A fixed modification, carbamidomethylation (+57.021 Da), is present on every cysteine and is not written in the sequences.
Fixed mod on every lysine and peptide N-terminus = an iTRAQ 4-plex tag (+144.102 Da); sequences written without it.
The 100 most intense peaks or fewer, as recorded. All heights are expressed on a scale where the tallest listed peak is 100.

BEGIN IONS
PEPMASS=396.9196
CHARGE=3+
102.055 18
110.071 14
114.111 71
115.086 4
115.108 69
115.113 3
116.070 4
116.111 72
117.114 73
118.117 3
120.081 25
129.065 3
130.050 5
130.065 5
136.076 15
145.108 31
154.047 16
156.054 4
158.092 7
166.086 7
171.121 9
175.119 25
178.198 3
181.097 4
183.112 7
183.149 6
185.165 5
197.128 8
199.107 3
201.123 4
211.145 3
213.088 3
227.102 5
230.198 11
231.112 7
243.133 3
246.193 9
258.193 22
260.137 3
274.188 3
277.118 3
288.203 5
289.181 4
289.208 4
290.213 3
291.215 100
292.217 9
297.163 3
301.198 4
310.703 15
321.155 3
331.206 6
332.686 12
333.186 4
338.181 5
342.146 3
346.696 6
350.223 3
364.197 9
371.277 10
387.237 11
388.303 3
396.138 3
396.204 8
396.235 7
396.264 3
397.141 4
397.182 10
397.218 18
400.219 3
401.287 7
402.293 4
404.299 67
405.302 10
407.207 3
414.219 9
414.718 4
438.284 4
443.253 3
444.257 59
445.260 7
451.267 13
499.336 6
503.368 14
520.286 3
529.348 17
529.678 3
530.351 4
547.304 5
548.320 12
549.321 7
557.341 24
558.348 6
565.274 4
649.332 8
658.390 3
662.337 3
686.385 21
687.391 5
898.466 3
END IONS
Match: IEGLEVLK
Reliability: 99%
Mods: only the fixed ones; Chemical formula: C49[13C]6H97N11[15N]2O15; Monoisotopic mass: 1187.7369 Da; Mass error: +0.1 ppm; Explained intensity: 61%; Cleavages seen: 7 of 7; Source protein: Protein phosphatase 1 regulatory subunit 7 (Ppp1r7, Q3UM45); Protein positions: 92-99; Taxon: Mus musculus; Measured neutral mass: 1187.737 Da; Residues the ladder does not order: none
Peak labels:
- 102.055: imm E
- 114.111: reporter
- 115.108: reporter
- 115.113: reporter
- 116.111: reporter
- 117.114: reporter
- 118.117: reporter isotope
- 145.108: whole tag
- 230.198: a1
- 258.193: b1
- 274.188: y1-NH3
- 291.215: y1
- 292.217: y1 isotope
- 387.237: b2
- 404.299: y2
- 405.302: y2 isotope
- 444.257: b3
- 445.260: b3 isotope
- 503.368: y3
- 529.348: a4
- 530.351: a4 isotope
- 557.341: b4
- 558.348: b4 isotope
- 658.390: a5
- 686.385: b5
- 687.391: b5 isotope

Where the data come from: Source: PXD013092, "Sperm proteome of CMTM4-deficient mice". Organism of origin: Mus musculus. Conditions of this sample: material: sperm; itraq mix: Cmtm4 knockout and wild type. The proteins were cleaved with trypsin. The mass spectrometer was Q Exactive.